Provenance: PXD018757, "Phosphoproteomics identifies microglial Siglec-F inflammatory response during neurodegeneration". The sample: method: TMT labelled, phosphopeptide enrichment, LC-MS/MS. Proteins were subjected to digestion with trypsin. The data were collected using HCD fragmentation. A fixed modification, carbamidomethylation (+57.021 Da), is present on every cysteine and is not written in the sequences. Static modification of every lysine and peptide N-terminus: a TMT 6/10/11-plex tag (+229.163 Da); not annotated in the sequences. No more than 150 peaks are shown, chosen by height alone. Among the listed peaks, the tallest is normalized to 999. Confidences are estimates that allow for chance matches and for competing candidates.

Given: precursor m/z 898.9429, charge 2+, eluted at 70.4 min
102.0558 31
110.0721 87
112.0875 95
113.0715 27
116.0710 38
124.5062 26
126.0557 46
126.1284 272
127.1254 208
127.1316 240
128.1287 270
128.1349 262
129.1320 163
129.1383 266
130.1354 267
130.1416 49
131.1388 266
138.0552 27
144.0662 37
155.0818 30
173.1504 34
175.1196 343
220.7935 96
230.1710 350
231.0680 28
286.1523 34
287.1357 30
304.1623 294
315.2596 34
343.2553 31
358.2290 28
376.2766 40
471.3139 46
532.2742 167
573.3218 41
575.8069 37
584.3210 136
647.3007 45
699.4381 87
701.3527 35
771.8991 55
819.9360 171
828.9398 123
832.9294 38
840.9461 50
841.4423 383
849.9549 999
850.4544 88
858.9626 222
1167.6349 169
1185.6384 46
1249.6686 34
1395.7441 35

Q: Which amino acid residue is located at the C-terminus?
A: Residue: arginine (R).

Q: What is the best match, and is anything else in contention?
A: LQNRIS[Phospho]EDVEER
Probability correct: 99%

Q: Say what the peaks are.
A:
175.1196,y1
304.1623,y2
532.2742,y4
647.3007,y5
343.2553,b1
471.3139,b2
286.1523,y2-H2O
287.1357,y2-NH3
1167.6349,b8-H3PO4
584.3210,b8-H3PO4^2
1395.7441,b10-H3PO4
315.2596,a1
849.9549,parent-H3PO4^2
102.0558,immonium E
112.0875,immonium R-NH3
230.1710,cleaved tag
126.1284,tag reporter
127.1254,tag reporter
127.1316,tag reporter
128.1287,tag reporter
128.1349,tag reporter
129.1320,tag reporter
129.1383,tag reporter
130.1354,tag reporter
130.1416,tag reporter
131.1388,tag reporter
850.4544,parent-H3PO4^2 13C

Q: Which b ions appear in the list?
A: b1 and b2.

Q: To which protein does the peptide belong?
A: Microfibrillar-associated protein 1A (Mfap1a, C0HKD8), residues 89 to 100.